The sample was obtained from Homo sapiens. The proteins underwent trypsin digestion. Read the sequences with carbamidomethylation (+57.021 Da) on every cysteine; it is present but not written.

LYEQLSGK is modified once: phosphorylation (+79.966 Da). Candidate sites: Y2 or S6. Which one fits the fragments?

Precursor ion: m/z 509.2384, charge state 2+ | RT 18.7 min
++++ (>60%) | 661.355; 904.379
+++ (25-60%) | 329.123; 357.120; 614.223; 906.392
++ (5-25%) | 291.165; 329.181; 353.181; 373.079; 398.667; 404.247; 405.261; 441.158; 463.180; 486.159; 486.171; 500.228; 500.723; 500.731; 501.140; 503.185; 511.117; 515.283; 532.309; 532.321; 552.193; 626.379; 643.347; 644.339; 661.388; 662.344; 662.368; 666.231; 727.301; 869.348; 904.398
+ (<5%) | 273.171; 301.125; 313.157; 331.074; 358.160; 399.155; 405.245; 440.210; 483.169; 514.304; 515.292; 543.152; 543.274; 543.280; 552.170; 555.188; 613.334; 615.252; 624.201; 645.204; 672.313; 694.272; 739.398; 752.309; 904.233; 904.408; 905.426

The modification is placed on Y2, which gives LY[+79.9663]EQLSGK. Ion(s) b2 at 357.120, b4 at 614.223 and y6 at 661.355: match for Y2, no match for S6.

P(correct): 0.99
Peak labels:
y3: 291.165
y4: 404.247
y5: 532.309
y6: 661.355
y7: 904.379
b2: 357.120
b3: 486.159
b4: 614.223
b5: 727.301
y5-H2O: 514.304
y5-NH3: 515.283
y6-H2O: 643.347
a2: 329.123
parent-H2O^2+: 500.228
parent-NH3^2+: 500.723
int. QLS: 329.181
int. Y[+79.9663]E: 373.079
int. Y[+79.9663]EQ: 501.140